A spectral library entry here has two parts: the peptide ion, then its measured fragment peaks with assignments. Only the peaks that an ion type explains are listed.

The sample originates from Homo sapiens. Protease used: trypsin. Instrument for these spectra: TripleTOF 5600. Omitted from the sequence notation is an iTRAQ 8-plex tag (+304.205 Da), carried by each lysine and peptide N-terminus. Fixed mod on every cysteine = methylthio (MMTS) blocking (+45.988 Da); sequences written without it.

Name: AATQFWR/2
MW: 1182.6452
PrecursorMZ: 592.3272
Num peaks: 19
158.093 6 y1-NH3
175.119 12 y1
305.211 8 intact tag
344.173 5 y2-NH3
361.194 2 y2
376.247 18 b1
447.286 3 b2
491.246 2 y3-NH3
508.268 2 y3
520.340 3 a3
530.322 7 b3-H2O
548.332 32 b3
636.323 3 y4
658.385 2 b4-H2O
676.387 3 b4
737.386 4 y5
808.406 8 y6
823.465 4 b5
1183.643 100 parent
How sure: 0.99

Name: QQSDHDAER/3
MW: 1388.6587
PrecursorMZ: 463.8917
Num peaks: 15
110.073 96 immonium H
175.119 100 y1
253.096 54 int. DH
314.147 57 y5++
375.198 72 y3
433.275 82 b1
458.217 21 parent-NH3+++
470.695 14 y8-NH3++
473.197 14 y4-NH3
490.231 90 y4
508.248 11 b6++
561.328 14 b2
627.292 98 y5
763.384 47 b4
829.343 30 y7
How sure: 0.99